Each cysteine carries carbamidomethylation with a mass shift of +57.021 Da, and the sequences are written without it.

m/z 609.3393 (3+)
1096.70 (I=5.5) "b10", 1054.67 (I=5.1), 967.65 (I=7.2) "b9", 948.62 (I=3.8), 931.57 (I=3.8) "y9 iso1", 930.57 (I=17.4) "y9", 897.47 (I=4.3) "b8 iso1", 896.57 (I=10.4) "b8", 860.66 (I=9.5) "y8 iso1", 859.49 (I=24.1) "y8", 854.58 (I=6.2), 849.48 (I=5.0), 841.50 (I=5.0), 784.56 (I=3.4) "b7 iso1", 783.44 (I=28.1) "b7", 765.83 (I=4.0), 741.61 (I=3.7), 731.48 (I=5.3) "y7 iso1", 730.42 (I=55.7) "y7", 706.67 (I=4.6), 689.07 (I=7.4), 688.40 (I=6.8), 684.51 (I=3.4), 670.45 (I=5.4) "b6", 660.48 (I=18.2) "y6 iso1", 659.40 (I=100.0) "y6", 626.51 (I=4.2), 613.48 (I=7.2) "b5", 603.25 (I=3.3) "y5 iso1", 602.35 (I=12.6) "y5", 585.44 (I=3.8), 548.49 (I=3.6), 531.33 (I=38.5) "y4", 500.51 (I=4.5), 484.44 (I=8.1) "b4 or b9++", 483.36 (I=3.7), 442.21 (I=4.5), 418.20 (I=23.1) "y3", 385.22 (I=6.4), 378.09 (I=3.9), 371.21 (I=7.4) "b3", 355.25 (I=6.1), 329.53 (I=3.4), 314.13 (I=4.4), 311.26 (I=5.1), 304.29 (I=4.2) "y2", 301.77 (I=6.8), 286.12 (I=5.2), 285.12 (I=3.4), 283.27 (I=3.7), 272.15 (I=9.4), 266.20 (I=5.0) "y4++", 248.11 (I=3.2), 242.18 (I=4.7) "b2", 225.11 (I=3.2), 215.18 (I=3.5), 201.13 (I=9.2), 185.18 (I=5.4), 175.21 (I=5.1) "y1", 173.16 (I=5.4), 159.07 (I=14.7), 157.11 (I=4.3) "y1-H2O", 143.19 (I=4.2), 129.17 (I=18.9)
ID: LKELEGLLAEAGALNER [confident]
Modified residues: none
Calculated mass: 1824.9945 Da
Bonds covered: 14 of 16
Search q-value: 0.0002
Residues whose order the peaks leave open: L1-K2, L4-E5

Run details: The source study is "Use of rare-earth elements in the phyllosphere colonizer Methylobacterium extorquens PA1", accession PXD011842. The sample was prepared from Methylorubrum extorquens PA1. Protease used: trypsin. Fragmentation was carried out by HCD, with Orbitrap Fusion as the instrument. The fragment scans are low resolution (about ±0.5 m/z).